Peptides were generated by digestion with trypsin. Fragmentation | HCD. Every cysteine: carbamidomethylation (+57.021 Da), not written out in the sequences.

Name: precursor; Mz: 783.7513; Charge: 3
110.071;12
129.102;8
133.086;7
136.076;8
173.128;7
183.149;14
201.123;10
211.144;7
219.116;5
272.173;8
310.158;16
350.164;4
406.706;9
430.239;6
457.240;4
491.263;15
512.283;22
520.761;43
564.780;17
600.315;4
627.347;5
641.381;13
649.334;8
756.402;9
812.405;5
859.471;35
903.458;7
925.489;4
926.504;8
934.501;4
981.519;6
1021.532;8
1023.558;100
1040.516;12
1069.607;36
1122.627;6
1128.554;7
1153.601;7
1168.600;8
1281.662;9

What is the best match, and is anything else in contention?
VTQQGLK[+226.0776]M[+15.9949]VVPGLDGAQIPR
Est. probability: 90%
Lower-ranked matches: none

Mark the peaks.
1023.558: y10
512.283: y10++
564.780: b8++
491.263: b7++
183.149: int IP-CO
201.123: b2
756.402: y7
926.504: y9
272.173: y2
173.128: a2
211.144: int IP
1128.554: b8
981.519: b7
1122.627: y11
627.347: b6
457.240: b4

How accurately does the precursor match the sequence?
The expected m/z is 783.7521, making the error -1.0 ppm.

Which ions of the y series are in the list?
y2, y7, y9, y10 and y11.

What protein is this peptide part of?
Fatty acid synthase (FASN, P49327), residues 1152 to 1171.

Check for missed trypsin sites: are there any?
None.